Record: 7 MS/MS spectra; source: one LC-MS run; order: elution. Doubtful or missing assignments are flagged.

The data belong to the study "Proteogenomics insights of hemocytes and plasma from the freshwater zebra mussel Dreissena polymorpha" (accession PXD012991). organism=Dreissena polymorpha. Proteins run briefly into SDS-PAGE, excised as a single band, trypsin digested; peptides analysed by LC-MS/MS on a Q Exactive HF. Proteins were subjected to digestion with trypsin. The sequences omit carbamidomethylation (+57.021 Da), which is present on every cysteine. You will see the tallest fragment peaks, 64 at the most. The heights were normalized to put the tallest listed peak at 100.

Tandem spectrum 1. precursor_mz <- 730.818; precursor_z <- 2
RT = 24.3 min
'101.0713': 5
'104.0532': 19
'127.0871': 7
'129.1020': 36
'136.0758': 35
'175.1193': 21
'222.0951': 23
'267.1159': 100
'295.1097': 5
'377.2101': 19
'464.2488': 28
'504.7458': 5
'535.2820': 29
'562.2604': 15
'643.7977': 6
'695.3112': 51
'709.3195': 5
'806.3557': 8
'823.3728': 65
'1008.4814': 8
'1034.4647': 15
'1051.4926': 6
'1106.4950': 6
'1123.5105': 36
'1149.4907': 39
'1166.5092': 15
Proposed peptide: unidentified

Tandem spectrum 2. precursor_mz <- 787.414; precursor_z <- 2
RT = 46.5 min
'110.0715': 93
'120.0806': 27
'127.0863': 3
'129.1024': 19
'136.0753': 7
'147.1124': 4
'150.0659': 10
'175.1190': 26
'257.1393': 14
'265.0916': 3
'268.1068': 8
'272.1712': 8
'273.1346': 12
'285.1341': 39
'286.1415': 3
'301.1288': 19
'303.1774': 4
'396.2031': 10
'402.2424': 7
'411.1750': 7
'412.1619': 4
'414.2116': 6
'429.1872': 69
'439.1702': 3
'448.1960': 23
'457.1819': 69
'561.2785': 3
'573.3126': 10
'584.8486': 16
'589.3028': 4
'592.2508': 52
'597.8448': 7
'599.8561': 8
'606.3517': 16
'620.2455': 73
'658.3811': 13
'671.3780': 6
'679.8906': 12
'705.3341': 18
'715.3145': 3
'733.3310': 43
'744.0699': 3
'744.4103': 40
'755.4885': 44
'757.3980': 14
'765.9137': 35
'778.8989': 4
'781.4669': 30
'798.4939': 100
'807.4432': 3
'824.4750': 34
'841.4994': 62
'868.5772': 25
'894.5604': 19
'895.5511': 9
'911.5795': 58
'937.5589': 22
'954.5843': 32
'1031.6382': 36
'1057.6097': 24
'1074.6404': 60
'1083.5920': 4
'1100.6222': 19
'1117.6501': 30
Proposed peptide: none found

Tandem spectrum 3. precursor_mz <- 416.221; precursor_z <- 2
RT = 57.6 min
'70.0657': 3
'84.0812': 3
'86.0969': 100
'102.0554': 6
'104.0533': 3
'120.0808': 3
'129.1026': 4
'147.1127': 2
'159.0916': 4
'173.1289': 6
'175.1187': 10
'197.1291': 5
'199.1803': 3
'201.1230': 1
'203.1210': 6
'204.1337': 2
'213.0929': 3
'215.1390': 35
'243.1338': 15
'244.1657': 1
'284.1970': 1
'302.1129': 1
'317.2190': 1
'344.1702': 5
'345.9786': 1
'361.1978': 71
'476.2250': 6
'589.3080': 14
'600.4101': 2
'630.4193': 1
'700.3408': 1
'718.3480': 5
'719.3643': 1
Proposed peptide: unassigned

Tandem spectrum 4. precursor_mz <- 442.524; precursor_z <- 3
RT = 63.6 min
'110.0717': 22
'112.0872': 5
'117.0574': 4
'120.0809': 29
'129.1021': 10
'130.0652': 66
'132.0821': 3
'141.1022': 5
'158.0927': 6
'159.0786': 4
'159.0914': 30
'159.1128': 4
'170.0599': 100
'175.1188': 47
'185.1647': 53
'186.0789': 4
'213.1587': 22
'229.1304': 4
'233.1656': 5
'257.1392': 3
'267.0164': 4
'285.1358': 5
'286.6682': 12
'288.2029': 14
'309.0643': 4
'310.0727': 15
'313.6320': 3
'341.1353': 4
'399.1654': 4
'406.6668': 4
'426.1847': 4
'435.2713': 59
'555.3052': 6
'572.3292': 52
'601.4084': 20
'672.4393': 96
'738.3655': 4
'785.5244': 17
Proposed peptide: unassigned

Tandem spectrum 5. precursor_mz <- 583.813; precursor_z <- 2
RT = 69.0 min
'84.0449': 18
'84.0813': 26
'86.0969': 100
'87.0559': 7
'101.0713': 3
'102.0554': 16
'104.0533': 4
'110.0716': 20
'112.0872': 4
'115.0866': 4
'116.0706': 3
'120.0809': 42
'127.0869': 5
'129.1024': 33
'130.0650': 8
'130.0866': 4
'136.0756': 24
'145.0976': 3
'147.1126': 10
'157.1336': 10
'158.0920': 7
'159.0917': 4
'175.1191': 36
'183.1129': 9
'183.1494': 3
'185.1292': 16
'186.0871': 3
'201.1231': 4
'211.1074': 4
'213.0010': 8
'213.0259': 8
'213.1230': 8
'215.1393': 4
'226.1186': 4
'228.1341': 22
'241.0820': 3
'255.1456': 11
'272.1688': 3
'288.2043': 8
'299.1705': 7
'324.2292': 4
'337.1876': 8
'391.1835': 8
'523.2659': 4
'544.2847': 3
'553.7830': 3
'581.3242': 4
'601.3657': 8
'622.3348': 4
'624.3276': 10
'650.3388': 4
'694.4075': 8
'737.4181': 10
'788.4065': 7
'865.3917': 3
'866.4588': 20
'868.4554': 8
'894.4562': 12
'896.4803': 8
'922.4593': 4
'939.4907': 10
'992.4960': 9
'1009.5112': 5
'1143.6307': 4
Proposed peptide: unidentified

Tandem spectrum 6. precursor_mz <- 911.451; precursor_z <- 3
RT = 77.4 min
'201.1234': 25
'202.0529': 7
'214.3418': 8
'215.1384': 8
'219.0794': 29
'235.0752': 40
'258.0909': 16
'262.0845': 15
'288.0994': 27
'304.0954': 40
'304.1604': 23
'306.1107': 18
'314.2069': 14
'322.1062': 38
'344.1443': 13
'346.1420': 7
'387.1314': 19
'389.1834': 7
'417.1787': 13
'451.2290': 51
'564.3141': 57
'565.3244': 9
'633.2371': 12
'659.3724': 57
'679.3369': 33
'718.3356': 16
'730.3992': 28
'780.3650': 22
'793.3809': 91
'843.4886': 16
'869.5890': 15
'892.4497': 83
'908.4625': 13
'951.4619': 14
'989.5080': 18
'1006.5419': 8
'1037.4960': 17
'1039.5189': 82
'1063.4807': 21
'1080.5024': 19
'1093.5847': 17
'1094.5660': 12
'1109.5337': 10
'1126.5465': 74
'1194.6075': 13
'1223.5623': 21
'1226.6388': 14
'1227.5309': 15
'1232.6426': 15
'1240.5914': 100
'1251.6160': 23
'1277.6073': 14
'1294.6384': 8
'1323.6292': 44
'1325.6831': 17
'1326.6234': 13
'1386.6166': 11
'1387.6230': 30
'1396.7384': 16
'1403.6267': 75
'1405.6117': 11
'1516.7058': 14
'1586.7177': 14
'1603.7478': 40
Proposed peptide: FLKDDGISIPCEYTSYLAPLQSSK, tentative
Marked peaks: y6 at 659.3724, b12-H2O^2 at 679.3369, y7 at 730.3992, y8 at 843.4886, y9 at 1006.5419, b18^2 at 1037.4960, y10 at 1093.5847

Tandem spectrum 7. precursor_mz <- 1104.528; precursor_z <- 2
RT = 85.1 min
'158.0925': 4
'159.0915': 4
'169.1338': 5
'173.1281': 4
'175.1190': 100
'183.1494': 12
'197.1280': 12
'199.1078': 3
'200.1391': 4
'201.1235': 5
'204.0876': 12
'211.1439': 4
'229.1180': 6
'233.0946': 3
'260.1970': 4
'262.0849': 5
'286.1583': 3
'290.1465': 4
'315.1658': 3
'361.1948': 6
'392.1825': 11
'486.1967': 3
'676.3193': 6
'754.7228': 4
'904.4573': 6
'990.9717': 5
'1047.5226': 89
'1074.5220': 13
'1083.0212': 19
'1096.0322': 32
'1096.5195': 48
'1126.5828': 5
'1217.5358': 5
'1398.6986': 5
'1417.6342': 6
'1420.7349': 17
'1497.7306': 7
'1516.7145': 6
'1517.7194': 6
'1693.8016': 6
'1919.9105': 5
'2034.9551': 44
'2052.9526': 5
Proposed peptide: unidentified